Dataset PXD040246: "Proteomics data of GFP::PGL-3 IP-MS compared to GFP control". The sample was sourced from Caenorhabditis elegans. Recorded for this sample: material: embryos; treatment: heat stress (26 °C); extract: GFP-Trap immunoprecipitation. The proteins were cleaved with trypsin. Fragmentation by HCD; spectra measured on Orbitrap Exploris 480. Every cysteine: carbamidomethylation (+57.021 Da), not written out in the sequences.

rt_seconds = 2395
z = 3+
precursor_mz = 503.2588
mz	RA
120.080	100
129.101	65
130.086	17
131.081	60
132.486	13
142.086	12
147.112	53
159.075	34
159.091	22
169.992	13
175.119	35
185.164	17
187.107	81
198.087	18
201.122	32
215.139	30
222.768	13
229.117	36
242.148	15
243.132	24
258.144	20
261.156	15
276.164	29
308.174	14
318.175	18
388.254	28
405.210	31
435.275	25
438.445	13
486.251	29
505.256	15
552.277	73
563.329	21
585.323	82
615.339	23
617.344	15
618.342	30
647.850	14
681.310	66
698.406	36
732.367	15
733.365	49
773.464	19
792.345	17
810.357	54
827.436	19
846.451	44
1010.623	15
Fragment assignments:
- y1+, 175.119
- y2+, 276.164
- y3+, 405.210
- y4+, 552.277
- y5+, 681.310
- y6+, 810.357
- b4+, 486.251
- b5+, 585.323
- b6+, 698.406
- b7+, 827.436
- y6-H2O+, 792.345
- imm F, 120.080
Best hit: KVEEVLEEFETR
Estimated probability: 99%
Other candidates: none found
Mods: none
Calculated monoisotopic mass: 1506.7566 Da
Error: -1.3 ppm
Cleavages seen: 8 of 11
Source protein: RNA-directed RNA polymerase (rrf-3, G5EE53)
Position in protein: 1269-1280
Order not fixed by the main ion series: K1-E4